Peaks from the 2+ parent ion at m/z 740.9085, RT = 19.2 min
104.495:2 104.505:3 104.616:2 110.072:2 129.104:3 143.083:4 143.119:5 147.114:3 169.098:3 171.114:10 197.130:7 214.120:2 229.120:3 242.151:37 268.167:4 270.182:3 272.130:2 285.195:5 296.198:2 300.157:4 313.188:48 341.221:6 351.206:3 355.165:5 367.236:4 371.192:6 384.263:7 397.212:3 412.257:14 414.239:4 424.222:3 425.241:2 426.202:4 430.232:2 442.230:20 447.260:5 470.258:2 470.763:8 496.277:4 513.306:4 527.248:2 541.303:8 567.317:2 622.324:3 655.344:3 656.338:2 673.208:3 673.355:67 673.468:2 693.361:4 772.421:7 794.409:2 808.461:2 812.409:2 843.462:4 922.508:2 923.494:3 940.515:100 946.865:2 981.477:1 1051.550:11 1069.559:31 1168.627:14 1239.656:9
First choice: AAVAVEPAVPEQATK
How sure: 0.99
Source protein: DUF459 domain-containing protein (C3Y92_12300, A0A4P6HPF1); Location: 65-79; Observed mass: 1479.802 Da; Order not fixed by the main ion series: P10-E11, Q12-T14
Fragment assignments:
ion	m/z
y1+	147.114
y4+	447.260
y6+	673.355
y7+	772.421
y8+	843.462
y9+	940.515
y9++	470.763
y10+	1069.559
y11+	1168.627
y12+	1239.656
b2+	143.083
b3+	242.151
b4+	313.188
b5+	412.257
b6+	541.303
b9+	808.461
y1-H2O+	129.104
y4-NH3+	430.232
y6-H2O+	655.344
y9-H2O+	922.508
y9-NH3+	923.494
y10-H2O+	1051.550
a4+	285.195
a5+	384.263
a6+	513.306
internal AV-CO	143.119
internal PA	169.098
internal AV	171.114
internal VP	197.130
internal VE	229.120
internal PAV	268.167
internal VAV	270.182
internal AVE	300.157
internal AVAV	341.221
internal PEQ	355.165
internal AVEP	397.212
internal PEQA	426.202
internal PEQAT	527.248
internal PAVPEQ	622.324

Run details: Conditions of this sample: material: cells; genotype: wild type; treatment: electron donor: methanol; dose: 20 mM; medium: sulfate basal medium with cobalt and vitamin B12; time: mid-exponential phase. Digested with trypsin. How were the spectra acquired? On Orbitrap Exploris 480, using HCD.